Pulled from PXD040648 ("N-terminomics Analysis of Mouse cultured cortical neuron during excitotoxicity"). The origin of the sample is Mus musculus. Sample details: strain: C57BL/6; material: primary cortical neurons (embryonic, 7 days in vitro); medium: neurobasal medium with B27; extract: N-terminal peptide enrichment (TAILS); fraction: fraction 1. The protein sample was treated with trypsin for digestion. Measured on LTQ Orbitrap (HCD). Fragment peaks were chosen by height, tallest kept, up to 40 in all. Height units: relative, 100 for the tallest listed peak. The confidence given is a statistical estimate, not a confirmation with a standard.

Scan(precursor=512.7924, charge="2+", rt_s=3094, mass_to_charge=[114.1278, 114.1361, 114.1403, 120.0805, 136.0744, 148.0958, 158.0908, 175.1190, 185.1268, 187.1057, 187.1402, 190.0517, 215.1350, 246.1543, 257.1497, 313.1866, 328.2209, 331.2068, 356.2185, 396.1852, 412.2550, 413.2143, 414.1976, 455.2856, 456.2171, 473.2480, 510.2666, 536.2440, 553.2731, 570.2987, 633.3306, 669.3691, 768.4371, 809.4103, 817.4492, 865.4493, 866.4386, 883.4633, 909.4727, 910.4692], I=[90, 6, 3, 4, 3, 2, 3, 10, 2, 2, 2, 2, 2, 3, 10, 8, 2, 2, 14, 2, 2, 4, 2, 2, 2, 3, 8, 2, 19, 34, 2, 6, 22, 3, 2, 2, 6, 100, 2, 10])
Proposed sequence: [Dimethyl]-LDVVPPSNR
Estimated confidence: probable
Modifications: dimethylation on the N-terminus | Formula: C45H77N13O14 | Precursor mass error: -1.0 ppm | Explained intensity: 81% | Source protein: Coxsackievirus and adenovirus receptor homolog (Cxadr, P97792) | Residues: 227-235 | Species: Mus musculus | Measured neutral mass: 1023.570 Da | Order taken from the database: P6-N8
Ions assigned: {"a1+": 114.1278, "y1-NH3+": 158.0908, "y1+": 175.1190, "b2+": 257.1497, "a3+": 328.2209, "b3+": 356.2185, "int PPSN": 396.1852, "b4+": 455.2856, "y4-NH3+": 456.2171, "y4+": 473.2480, "y5-NH3+": 553.2731, "y5+": 570.2987, "y6+": 669.3691, "y7+": 768.4371, "y8-H2O+": 865.4493, "y8-NH3+": 866.4386, "y8+": 883.4633}